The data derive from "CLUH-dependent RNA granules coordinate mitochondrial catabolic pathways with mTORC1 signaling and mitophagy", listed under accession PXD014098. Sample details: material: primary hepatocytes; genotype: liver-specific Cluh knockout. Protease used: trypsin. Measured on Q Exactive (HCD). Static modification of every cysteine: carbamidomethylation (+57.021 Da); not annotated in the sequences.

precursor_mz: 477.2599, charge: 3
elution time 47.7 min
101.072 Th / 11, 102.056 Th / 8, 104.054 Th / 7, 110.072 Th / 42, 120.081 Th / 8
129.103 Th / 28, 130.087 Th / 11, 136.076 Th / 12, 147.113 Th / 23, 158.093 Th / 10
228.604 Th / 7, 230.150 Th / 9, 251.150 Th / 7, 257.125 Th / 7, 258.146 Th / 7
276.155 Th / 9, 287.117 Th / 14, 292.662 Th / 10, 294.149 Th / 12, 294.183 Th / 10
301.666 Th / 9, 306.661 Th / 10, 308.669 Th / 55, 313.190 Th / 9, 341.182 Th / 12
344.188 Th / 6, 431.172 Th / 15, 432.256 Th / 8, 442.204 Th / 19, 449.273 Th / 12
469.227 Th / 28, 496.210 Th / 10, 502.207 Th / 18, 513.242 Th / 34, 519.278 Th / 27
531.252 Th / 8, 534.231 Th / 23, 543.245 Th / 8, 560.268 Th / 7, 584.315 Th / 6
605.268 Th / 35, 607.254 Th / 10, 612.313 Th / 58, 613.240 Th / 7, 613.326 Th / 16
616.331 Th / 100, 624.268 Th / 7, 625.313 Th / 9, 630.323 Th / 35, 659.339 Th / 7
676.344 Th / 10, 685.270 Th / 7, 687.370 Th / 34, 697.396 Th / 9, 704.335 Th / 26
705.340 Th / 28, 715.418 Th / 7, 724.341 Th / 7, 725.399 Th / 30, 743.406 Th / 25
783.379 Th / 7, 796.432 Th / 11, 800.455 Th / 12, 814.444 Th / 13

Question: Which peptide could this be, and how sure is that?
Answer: ESSRAVIAPSGVEK (99%)

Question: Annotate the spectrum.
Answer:
a1: 102.056
y1-H2O: 129.103
y1-NH3: 130.087
y1: 147.113
b5-H2O++: 257.125
y2-H2O: 258.146
y2: 276.155
b6-H2O++: 306.661
y6++: 308.669
internal PSGV: 341.182
y7++: 344.188
b4-H2O: 442.204
b5-H2O: 513.242
y5: 519.278
b5: 531.252
b6-H2O: 612.313
y6: 616.331
b6: 630.323
y7: 687.370
b7-H2O: 725.399
b7: 743.406
b8-H2O: 796.432
y8: 800.455
b8: 814.444

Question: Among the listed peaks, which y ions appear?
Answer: y1, y2, y5, y6, y7 and y8.

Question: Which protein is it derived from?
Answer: NADH dehydrogenase [ubiquinone] 1 beta subcomplex subunit 11, mitochondrial (Ndufb11, O09111), residues 30 to 43.

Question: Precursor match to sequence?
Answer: m/z calculated: 477.2597. Resulting error: +0.4 ppm.